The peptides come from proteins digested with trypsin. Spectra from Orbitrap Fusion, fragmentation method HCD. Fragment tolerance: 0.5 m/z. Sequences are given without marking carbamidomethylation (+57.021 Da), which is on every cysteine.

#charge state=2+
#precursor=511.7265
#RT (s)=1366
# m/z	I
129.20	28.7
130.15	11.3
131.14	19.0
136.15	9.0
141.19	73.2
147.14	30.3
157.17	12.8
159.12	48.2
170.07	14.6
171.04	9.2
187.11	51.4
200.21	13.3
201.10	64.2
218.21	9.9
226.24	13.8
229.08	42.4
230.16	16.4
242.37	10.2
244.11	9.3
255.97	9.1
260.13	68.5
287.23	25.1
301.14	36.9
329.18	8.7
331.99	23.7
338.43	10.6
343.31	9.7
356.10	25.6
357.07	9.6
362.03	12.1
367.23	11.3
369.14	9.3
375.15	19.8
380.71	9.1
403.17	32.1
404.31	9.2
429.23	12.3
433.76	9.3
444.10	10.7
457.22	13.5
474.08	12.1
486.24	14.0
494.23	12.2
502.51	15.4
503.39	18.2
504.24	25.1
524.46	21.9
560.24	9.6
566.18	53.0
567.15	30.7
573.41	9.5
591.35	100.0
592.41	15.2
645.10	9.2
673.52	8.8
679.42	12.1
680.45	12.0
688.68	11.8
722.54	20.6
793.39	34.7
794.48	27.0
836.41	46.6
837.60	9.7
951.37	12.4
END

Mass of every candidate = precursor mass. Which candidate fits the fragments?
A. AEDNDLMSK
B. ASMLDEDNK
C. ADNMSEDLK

Answer: C (ADNMSEDLK).

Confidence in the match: almost certain
Annotation: 147.14: y1+, 260.13: y2+, 375.15: y3+, 504.24: y4+, 591.35: y5+, 836.41: y7+, 951.37: y8+, 187.11: b2+, 301.14: b3+, 129.20: y1-H2O+, 486.24: y4-H2O+, 159.12: a2+, 592.41: y5+ M+1, 837.60: y7+ M+1